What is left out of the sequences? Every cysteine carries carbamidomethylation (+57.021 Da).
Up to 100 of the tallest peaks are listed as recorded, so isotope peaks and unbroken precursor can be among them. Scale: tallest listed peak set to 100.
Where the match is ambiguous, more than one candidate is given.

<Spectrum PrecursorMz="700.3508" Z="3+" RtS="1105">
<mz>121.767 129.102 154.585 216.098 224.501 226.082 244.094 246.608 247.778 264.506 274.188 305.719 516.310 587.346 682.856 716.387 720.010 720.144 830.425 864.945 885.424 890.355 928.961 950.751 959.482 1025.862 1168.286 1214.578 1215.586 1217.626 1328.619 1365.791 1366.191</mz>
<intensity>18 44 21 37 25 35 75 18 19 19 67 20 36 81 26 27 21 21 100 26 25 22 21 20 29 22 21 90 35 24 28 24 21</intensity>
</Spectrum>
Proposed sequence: NEQGTLKNPGTENEAIEVR
Match probability: 99%
PTMs: none
Precursor error: +0.7 ppm
Protein match: Uncharacterized protein (ANN_00955, A0ABQ8TUP0)
Location: 60-78
Peak assignments:
830.425 y7+
1214.578 y11+
587.346 y5+
244.094 b2+
274.188 y2+
216.098 a2+
516.310 y4+
1215.586 y11+ isotope
226.082 b2-H2O+
959.482 y8+
1328.619 y12+
716.387 y6+
885.424 b8+

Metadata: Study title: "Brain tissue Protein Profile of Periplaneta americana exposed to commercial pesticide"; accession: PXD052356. Species of origin: Periplaneta americana. Conditions of this sample: material: brain tissue; treatment: commercial pesticide (Laxman Rekha). Protein cleavage by trypsin. Instrument and fragmentation method: Q Exactive, HCD.